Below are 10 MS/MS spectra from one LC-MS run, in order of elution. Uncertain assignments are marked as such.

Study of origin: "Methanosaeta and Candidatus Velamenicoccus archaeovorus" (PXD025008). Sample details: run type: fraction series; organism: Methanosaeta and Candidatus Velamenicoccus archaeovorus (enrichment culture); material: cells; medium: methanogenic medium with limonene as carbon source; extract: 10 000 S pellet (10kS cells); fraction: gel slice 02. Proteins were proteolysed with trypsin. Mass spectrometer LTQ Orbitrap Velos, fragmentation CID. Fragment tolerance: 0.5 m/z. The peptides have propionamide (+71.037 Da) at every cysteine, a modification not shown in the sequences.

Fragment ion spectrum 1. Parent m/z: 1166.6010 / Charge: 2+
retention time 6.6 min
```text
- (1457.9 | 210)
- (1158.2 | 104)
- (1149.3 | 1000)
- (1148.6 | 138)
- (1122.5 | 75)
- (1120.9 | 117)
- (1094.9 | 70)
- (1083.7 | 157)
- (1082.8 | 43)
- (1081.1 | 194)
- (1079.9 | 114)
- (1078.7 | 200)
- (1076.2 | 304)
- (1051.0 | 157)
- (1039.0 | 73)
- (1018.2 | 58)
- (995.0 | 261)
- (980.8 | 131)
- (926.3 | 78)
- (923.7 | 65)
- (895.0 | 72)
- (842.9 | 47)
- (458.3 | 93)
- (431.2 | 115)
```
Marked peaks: nothing assigned
Candidates: none found
Precursor neutral mass: 2331.187 Da

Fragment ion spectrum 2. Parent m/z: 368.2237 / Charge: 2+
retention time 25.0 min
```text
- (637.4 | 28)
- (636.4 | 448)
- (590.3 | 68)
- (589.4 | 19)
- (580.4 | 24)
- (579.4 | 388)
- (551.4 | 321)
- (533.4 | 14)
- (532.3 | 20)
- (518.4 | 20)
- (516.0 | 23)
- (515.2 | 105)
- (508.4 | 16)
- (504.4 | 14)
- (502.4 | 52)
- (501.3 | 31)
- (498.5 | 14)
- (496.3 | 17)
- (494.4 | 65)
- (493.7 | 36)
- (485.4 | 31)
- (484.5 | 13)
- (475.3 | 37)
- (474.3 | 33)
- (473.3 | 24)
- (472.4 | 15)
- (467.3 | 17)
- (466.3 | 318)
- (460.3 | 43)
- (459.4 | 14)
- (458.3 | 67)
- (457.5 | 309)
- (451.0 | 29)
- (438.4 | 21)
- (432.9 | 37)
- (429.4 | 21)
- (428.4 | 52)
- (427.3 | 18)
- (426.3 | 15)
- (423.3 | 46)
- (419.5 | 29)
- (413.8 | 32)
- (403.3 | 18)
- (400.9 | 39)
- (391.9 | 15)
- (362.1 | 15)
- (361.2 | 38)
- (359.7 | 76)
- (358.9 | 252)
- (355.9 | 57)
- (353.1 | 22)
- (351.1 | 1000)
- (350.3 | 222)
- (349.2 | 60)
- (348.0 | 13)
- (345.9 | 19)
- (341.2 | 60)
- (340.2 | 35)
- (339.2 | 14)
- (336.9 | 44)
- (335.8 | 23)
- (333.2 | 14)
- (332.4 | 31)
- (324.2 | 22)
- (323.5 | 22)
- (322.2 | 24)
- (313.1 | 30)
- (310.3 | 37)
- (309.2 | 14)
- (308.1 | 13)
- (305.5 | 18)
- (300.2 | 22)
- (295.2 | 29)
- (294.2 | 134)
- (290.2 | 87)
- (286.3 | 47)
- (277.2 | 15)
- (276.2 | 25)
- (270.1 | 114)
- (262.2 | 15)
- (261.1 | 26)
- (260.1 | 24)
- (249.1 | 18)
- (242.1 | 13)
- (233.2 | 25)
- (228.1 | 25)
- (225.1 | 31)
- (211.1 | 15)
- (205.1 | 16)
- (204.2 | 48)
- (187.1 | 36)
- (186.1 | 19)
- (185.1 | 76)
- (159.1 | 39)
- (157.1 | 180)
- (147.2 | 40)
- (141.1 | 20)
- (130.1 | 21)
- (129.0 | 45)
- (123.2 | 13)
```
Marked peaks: 147.2 [y1 +K], 204.2 [y2 +G], 466.3 [y4 +VY], 579.4 [y5 +L], 290.2 [y5++], 636.4 [y6 +G], 157.1 [b2 +VG], 270.1 [b3 +L], 349.2 [y3-H2O], 350.3 [y3-NH3], 467.3 [y4 isotope], 580.4 [y5 isotope], 637.4 [y6 isotope]
Candidates: {"VGLVYGK": 0.60, "none of these": 0.40}
Precursor neutral mass: 734.433 Da

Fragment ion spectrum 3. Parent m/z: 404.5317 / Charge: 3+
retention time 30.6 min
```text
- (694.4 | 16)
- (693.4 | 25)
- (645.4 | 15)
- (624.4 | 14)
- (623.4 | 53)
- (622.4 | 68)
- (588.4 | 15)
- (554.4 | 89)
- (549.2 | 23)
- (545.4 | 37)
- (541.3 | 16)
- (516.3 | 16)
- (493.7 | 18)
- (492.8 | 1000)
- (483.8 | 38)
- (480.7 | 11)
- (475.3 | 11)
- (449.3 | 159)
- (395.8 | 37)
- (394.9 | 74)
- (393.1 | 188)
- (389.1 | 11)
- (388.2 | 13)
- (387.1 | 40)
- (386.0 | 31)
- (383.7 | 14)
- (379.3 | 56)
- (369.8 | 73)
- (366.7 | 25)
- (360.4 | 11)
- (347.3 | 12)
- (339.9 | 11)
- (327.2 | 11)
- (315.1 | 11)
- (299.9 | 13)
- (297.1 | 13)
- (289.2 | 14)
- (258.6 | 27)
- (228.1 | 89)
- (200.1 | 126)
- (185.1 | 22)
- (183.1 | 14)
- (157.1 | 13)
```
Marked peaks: 258.6 [y4++], 449.3 [y7++ +PFH], 492.8 [y8++ +S], 549.2 [y9++ +L], 366.7 [y9+++], 228.1 [b2 +NL], 483.8 [y8-H2O++], 200.1 [a2]
Candidates: {"NLSPFHPEDR": 0.90}
Bond coverage: 4 of 9
Precursor neutral mass: 1210.573 Da

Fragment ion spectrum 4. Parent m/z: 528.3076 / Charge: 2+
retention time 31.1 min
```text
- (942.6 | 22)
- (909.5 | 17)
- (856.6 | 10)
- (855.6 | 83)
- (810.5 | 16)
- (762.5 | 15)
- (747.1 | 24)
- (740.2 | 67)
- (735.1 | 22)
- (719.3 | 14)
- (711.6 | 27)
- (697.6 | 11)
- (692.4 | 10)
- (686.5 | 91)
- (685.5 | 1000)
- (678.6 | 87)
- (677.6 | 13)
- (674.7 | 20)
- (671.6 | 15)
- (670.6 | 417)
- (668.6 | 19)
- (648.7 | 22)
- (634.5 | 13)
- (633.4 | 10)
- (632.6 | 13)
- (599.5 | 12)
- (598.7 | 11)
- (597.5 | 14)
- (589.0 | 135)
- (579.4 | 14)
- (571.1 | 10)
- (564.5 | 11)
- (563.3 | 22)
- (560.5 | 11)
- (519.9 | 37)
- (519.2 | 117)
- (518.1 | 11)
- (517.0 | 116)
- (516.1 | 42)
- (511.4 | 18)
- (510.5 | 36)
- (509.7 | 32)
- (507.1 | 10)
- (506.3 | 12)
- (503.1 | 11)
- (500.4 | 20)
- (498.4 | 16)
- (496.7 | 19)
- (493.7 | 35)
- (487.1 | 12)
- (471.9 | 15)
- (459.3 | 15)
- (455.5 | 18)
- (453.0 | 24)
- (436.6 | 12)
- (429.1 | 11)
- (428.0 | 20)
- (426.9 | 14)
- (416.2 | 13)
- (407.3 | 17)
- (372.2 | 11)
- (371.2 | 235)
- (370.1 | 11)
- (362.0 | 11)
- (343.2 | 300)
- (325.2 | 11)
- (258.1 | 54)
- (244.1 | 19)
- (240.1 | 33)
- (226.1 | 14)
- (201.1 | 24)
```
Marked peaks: nothing assigned
Candidates: unknown
Precursor neutral mass: 1054.601 Da

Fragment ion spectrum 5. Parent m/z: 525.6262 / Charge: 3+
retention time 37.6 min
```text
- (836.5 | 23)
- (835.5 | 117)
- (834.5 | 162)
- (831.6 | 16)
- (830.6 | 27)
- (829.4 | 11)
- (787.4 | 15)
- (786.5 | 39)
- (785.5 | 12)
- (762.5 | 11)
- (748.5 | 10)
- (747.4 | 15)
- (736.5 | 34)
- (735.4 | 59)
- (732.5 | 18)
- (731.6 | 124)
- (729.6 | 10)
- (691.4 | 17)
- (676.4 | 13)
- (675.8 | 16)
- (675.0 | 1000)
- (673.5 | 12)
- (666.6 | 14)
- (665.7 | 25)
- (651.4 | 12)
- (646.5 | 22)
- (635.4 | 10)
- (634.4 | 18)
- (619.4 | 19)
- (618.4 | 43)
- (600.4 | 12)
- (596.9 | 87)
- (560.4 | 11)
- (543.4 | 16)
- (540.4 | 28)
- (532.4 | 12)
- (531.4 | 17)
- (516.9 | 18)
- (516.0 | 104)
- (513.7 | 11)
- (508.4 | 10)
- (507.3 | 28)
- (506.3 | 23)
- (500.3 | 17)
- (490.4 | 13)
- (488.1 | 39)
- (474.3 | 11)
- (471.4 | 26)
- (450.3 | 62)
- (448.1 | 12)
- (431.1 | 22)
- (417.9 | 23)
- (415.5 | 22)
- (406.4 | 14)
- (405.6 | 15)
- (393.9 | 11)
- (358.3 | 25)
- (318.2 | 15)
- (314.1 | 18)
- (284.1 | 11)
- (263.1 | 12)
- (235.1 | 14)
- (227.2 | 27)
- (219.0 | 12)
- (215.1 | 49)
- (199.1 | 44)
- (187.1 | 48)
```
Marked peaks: 415.5 [y7++], 540.4 [y9++ +HI], 596.9 [y10++ +I], 646.5 [y11++ +V], 675.0 [y12++ +G], 731.6 [y13++ +I], 227.2 [b2 +II], 199.1 [a2]
Candidates: {"IIGVIHISHDVTDR": 0.95}
Bond coverage: 6 of 13
Precursor neutral mass: 1573.857 Da

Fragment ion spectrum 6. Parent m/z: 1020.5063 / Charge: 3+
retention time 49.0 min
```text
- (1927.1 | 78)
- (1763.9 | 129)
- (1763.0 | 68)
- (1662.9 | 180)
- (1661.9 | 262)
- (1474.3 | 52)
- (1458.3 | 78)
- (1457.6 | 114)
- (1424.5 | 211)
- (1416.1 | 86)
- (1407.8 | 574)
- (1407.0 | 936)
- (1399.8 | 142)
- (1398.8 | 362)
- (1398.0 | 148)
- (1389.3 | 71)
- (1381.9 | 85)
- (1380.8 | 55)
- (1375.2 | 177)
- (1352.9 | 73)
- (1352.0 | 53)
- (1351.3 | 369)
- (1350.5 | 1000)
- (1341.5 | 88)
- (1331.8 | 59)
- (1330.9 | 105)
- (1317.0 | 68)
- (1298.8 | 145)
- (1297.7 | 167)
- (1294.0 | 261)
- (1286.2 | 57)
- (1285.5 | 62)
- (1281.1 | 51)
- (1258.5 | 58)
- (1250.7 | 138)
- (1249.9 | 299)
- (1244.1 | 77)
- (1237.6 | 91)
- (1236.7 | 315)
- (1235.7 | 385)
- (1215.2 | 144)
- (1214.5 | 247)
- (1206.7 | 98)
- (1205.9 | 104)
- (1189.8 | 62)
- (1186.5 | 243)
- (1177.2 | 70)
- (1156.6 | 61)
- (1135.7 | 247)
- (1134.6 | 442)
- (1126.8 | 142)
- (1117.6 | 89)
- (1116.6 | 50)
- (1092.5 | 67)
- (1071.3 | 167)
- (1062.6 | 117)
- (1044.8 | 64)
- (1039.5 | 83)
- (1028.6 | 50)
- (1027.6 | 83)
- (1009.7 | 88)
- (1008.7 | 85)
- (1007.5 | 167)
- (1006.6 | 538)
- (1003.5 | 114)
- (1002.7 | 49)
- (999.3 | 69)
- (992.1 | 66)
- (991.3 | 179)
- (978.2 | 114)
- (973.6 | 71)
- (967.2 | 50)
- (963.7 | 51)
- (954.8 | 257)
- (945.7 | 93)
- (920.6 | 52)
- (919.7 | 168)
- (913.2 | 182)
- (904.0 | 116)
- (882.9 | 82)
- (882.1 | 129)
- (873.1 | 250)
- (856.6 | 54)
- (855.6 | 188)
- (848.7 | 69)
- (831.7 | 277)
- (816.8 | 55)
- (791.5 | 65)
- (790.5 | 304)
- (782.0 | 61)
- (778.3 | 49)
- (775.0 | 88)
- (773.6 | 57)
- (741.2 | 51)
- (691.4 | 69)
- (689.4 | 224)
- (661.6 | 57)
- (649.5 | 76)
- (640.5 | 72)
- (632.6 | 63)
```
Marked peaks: nothing assigned
Candidates: not identified
Precursor neutral mass: 3058.497 Da

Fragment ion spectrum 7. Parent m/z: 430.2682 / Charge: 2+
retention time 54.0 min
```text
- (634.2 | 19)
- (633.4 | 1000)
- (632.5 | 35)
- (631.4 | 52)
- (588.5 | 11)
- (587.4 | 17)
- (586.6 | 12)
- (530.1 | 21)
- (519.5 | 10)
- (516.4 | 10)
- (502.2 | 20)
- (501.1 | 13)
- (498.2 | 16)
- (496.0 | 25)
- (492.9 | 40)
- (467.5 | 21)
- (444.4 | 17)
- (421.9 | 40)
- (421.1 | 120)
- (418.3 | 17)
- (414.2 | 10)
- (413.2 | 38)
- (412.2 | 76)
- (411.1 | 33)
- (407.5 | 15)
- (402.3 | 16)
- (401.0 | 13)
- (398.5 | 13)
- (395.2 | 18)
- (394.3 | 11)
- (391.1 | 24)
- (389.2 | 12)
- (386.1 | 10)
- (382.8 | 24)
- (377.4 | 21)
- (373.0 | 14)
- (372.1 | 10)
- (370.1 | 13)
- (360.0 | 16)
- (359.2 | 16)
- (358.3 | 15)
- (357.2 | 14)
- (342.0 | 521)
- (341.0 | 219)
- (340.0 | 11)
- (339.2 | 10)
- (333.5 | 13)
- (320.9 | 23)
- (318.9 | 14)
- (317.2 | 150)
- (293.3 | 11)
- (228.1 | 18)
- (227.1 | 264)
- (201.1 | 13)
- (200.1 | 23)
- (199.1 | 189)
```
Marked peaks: nothing assigned
Candidates: unknown
Precursor neutral mass: 858.522 Da

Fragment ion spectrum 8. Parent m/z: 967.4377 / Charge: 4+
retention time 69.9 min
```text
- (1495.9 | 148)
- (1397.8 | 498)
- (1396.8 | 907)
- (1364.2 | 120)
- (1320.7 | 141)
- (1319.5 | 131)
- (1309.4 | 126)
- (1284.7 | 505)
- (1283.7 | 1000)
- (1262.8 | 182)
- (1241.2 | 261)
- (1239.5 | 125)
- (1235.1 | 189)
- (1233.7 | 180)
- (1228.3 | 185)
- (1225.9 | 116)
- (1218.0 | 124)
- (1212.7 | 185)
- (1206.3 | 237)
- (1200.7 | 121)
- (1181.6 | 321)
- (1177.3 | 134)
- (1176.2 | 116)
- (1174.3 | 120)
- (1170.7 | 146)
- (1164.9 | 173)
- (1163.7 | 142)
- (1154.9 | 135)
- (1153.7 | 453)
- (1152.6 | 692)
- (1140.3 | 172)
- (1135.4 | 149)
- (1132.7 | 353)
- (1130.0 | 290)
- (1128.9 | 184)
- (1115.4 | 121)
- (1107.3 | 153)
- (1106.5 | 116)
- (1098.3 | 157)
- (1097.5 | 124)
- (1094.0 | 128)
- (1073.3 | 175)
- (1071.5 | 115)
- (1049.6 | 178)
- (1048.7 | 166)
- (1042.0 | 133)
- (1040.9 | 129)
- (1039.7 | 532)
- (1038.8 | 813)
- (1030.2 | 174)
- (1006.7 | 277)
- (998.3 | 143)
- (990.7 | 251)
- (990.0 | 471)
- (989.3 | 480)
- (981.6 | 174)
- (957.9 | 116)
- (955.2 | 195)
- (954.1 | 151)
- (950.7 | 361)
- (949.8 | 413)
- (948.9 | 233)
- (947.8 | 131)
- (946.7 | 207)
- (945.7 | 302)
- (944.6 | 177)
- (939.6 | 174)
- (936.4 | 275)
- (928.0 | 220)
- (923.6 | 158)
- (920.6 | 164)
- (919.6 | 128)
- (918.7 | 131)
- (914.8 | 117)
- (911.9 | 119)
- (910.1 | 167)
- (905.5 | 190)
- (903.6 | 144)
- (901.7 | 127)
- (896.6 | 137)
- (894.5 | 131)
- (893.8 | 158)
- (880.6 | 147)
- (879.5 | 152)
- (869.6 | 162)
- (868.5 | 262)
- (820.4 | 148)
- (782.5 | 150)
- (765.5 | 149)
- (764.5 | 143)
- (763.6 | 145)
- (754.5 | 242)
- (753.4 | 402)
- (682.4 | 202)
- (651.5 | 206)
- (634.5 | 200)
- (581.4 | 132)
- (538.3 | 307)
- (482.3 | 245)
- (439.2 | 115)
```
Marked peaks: nothing assigned
Candidates: no confident match
Precursor neutral mass: 3865.722 Da

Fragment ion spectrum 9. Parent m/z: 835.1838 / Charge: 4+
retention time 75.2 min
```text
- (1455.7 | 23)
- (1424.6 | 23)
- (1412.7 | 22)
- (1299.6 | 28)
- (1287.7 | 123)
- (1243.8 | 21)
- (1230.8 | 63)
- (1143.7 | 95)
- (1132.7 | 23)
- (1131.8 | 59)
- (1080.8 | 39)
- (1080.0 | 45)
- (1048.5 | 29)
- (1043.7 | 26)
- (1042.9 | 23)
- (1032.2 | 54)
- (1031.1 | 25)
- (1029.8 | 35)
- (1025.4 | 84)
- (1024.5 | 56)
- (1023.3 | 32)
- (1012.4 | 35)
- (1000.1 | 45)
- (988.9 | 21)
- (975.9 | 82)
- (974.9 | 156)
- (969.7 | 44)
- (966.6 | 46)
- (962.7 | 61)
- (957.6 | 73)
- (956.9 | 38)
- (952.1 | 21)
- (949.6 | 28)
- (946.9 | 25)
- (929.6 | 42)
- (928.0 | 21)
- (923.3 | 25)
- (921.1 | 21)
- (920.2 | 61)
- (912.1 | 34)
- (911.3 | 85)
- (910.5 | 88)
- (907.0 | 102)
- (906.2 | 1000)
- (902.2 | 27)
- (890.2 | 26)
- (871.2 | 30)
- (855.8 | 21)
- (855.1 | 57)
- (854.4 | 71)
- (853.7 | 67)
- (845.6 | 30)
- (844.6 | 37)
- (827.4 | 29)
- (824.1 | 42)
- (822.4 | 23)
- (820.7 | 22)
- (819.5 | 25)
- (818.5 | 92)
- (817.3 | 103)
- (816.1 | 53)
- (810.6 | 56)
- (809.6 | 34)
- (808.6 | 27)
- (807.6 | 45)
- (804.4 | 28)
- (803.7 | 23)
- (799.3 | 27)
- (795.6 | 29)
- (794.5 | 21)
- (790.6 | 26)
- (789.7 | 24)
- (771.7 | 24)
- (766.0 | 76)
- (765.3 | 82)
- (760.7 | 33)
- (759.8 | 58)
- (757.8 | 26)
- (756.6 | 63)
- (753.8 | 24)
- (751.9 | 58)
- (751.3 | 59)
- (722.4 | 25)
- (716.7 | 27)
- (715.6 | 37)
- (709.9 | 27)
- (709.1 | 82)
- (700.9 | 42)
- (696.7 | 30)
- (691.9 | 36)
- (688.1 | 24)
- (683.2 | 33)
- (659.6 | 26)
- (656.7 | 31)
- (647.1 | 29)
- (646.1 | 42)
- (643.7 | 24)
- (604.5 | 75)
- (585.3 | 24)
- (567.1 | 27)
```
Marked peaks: nothing assigned
Candidates: none found
Precursor neutral mass: 3336.706 Da

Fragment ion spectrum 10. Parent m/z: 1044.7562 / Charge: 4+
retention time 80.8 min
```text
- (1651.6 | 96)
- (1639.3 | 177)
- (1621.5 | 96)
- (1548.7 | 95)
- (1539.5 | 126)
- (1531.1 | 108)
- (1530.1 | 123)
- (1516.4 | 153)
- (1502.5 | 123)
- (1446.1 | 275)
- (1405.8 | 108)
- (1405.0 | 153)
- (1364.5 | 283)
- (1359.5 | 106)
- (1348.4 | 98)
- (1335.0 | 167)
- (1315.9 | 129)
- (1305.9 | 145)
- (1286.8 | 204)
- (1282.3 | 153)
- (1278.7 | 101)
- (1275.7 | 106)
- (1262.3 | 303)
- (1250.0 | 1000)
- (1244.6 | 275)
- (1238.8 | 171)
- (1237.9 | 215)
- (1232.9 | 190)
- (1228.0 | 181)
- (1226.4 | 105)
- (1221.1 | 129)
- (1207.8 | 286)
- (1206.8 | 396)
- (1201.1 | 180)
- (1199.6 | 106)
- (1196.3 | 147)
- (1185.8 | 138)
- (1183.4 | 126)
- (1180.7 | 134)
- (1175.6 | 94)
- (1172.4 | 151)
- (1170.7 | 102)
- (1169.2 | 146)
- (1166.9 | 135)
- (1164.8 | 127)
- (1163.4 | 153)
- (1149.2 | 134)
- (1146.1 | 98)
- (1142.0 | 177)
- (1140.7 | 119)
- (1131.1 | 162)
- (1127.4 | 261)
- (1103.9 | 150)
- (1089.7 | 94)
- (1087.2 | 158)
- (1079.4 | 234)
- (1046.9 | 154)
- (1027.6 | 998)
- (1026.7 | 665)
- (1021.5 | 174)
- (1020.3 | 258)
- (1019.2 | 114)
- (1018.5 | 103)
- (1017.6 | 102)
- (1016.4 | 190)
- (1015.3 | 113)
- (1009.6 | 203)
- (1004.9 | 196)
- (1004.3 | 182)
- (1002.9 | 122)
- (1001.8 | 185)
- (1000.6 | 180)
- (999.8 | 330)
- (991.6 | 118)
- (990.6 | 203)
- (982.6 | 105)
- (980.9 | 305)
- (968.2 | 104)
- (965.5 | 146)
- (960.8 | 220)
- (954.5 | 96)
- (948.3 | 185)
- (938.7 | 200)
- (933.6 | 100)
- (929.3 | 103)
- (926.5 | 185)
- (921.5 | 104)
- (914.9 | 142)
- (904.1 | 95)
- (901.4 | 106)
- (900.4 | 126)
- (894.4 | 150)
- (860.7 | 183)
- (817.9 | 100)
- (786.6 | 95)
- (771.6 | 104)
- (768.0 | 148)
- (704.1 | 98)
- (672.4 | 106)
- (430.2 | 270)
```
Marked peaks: nothing assigned
Candidates: unknown
Precursor neutral mass: 4174.996 Da